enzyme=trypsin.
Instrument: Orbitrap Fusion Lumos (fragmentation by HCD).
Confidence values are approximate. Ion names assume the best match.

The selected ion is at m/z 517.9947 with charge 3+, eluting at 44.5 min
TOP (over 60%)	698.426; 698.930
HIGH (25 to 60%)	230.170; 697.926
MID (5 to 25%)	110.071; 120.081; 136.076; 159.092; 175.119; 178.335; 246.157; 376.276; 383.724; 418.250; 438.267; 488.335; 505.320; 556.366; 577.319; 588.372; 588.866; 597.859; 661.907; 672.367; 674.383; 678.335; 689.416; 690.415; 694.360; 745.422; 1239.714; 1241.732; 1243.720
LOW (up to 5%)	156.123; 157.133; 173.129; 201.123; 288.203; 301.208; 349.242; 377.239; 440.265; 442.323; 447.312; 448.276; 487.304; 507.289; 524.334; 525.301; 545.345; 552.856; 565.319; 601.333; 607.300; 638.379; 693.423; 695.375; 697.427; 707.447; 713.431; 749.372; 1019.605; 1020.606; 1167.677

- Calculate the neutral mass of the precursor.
  With 1.00728 as the proton mass, (m/z − 1.00728) × 3 = 1550.962 Da.

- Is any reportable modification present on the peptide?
  Yes, it bears a TMT 6/10/11-plex tag on the N-terminus, a TMT 6/10/11-plex tag on K5 and a TMT 6/10/11-plex tag on K7.

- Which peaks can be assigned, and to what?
  230.170 -> intact tag, 376.276 -> y1, 588.372 -> y6(2+), 488.335 -> y4(2+), 120.081 -> imm(F), 577.319 -> b3, 505.320 -> y2, 377.239 -> b1, 552.856 -> y5(2+), 487.304 -> y2-H2O, 349.242 -> a1, 448.276 -> b2, 524.334 -> b5(2+)

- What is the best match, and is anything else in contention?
  #1 [+229.1629]-FAELK[+229.1629]EK[+229.1629] 99%
Apparently also in the isolation window: [+229.1629]-IVNHWASPELR, charge 3, m/z 517.63; its peaks: 175.119 -> y1, 288.203 -> y2, 442.323 -> b2, 556.366 -> b3, 601.333 -> y5, 672.367 -> y6, 693.423 -> b4